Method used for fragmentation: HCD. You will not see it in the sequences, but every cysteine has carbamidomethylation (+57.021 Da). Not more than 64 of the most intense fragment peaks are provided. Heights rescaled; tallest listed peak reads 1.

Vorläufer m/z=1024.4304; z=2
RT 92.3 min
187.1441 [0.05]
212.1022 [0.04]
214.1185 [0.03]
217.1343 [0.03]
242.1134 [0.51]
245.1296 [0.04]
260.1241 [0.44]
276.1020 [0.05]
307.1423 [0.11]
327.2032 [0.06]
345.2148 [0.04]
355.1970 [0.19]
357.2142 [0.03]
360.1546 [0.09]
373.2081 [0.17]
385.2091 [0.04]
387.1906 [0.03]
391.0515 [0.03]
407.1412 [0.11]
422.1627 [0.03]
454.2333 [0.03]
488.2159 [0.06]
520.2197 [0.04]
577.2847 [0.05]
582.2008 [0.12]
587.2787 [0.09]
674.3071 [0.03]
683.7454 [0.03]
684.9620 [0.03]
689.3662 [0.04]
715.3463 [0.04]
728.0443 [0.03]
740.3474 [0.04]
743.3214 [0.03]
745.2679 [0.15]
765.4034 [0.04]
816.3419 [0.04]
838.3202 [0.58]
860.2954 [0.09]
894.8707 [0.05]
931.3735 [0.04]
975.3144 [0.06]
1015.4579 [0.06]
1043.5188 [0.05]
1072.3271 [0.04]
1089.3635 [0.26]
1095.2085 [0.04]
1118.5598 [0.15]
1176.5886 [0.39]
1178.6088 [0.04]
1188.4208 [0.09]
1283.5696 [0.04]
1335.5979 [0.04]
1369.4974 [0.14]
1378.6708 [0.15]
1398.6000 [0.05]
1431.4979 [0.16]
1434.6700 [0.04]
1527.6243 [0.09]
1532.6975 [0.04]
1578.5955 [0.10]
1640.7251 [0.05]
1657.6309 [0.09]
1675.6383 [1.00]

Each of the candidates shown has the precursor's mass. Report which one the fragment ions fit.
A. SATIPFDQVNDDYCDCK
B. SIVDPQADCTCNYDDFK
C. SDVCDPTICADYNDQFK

SATIPFDQVNDDYCDCK (A). Looking at matched b and y ions, we get 15 for A, 0 for B and 0 for C.

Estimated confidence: 99%
Matched peaks:
214.1185,int VN
217.1343,int PF-28
242.1134,b3-18
245.1296,int PF
260.1241,b3
307.1423,y2
345.2148,a4
355.1970,b4-18
360.1546,int PFD
373.2081,b4
422.1627,y3
488.2159,int PFDQ
582.2008,y4
587.2787,int PFDQV
745.2679,y5
838.3202,y13(2+)
860.2954,y6
894.8707,y14(2+)
975.3144,y7
1072.3271,y8-17
1089.3635,y8
1188.4208,y9
1431.4979,y11
1578.5955,y12
1657.6309,y13-18
1675.6383,y13